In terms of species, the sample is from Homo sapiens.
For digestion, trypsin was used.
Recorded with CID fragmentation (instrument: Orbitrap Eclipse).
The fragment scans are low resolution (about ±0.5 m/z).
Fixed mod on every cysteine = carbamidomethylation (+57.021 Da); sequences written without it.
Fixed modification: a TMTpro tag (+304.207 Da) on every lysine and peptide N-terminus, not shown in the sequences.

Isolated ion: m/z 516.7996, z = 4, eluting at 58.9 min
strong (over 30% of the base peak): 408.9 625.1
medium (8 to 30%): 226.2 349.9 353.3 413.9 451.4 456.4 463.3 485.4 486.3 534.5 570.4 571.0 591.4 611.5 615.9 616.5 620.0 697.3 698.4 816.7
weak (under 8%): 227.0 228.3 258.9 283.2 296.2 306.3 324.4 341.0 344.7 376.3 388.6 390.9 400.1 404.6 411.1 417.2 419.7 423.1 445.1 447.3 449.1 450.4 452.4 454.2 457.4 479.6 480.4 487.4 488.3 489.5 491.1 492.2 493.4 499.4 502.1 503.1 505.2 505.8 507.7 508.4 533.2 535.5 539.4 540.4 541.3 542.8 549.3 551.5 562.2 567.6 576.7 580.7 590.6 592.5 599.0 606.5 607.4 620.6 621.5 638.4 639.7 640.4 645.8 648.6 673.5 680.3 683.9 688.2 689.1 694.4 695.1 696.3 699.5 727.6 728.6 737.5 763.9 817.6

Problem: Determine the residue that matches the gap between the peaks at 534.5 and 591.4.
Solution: Between the peaks lies a gap of 56.9, matching glycine (G), for which the residue mass is 57.0.

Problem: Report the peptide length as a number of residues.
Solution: The peptide is 14 residues long.

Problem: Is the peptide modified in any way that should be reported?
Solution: The answer is no.

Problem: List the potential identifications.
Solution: ASAGPQPLLVQSCK
Probability correct: 0.99

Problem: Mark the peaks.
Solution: 625.1 [y8++] | 408.9 [b6++] | 591.4 [b4] | 451.4 [y1] | 413.9 [y4++] | 349.9 [y3++] | 620.0 [b10++] | 698.4 [y3] | 570.4 [b9++] | 534.5 [b3] | 611.5 [y2] | 816.7 [b6] | 226.2 [y1++] | 463.3 [b2] | 592.5 [b4 M+1] | 452.4 [y1 M+1] | 699.5 [y3 M+1] | 376.3 [b1] | 817.6 [b6 M+1] | 535.5 [b3 M+1]